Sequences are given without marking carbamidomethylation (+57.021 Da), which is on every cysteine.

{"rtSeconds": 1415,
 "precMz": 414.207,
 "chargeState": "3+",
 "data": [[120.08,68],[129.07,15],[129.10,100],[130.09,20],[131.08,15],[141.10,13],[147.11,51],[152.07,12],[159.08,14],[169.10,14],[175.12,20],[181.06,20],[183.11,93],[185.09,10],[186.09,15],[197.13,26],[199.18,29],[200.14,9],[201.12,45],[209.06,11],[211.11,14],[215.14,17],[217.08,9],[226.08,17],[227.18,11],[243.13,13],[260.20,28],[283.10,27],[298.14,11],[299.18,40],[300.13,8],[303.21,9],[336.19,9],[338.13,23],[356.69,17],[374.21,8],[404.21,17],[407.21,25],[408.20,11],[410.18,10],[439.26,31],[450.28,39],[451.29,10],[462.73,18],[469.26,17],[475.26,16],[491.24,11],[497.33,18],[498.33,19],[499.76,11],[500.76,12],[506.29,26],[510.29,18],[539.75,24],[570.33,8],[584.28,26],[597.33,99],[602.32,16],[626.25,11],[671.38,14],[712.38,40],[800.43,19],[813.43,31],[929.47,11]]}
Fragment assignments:
120.08 F immonium
129.10 y1-H2O+
130.09 y1-NH3+
147.11 y1+
226.08 b2-NH3+
283.10 b3-NH3+
299.18 y4++
300.13 b3+
303.21 y2+
356.69 y5++
407.21 y6++
408.20 prec-H2O+++
410.18 b4-H2O+
450.28 y3+
462.73 y7-NH3++
491.24 y8-NH3++
499.76 y8++
626.25 b6-H2O+
712.38 y5+
813.43 y6+
Sequence: QNGQTDFFRK - 99%
Molecular formula: C54H81N17O17
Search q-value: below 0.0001
Observed mass: 1239.599 Da

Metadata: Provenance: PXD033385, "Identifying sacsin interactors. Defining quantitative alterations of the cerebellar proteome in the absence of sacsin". The study covers Homo sapiens and Mus musculus. The sample: strain: C57BL/6; material: cerebellum; genotype: wild type; extract: whole tissue lysate (8 M urea); method: Orbitrap Exploris 480. The protease here was trypsin. The method of fragmentation was HCD.